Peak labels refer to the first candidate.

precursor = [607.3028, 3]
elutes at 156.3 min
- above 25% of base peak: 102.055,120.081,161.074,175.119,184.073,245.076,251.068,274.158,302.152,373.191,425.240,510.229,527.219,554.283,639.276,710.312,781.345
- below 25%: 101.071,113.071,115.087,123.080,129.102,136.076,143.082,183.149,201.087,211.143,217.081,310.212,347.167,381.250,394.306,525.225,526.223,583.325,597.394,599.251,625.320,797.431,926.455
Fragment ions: 175.119 y1 +R | 347.167 y3 +GD | 510.229 y4 +Y | 639.276 y5 +E | 710.312 y6 +A | 781.345 y7 +A | 302.152 b2 +(cam)-MI | 373.191 b3 +A | 583.325 b5 +PL | 797.431 b7 +VD | 926.455 b8 +E | 161.074 a1 | 274.158 a2 | 115.087 int(AA-CO) | 143.082 int(AA) | 183.149 int(PL-CO) | 201.087 int(AE) | 211.143 int(PL) | 217.081 int(DE-CO) | 245.076 int(DE) | 310.212 int(PLV) | 381.250 int(APLV) | 425.240 int(PLVD) | 554.283 int(PLVDE) | 102.055 imm. E | 136.076 imm. Y
Likeliest peptide: (cam)-MIAPLVDEIAAEYGDR
Confidence in the match: 70%
Neutral mass: 1818.887 Da

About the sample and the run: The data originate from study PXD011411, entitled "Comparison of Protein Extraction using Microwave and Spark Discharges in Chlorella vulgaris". Sample origin: Chlorella vulgaris. Sample details: material: whole cells; treatment: spark discharge; extract: pellet; time: directly processed. For digestion, trypsin was used. Instrument: Q Exactive, HCD.